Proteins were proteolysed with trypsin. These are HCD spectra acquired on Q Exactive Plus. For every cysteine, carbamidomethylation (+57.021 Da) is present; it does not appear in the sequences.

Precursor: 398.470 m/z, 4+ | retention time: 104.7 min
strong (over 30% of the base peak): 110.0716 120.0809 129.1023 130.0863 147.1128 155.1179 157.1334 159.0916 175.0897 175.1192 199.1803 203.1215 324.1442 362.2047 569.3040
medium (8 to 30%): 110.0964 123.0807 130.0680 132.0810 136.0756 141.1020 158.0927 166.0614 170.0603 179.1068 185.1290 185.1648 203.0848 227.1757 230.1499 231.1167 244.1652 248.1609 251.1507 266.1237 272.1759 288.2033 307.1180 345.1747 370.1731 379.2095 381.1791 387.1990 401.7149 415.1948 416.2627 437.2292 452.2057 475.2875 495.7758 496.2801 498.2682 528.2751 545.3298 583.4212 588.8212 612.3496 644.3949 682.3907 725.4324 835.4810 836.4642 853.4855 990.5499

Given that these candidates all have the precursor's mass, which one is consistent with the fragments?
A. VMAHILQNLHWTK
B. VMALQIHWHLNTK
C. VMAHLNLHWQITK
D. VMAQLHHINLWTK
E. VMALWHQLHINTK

Option: E; peptide: VMALWHQLHINTK.

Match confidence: high
Peak assignments:
110.0716 imm. H
129.1023 y1-H2O
130.0863 y1-NH3
147.1128 y1
159.0916 imm. W
203.1215 a2
230.1499 y2-H2O
231.1167 b2
248.1609 y2
345.1747 y3-NH3
362.2047 y3
379.2095 internal HQL
437.2292 internal LWH
452.2057 internal WHQ
475.2875 y4
495.7758 y8²⁺
496.2801 y8²⁺+i
588.8212 y9²⁺
612.3496 y5
725.4324 y6
835.4810 y7-H2O
836.4642 y7-NH3
853.4855 y7
990.5499 y8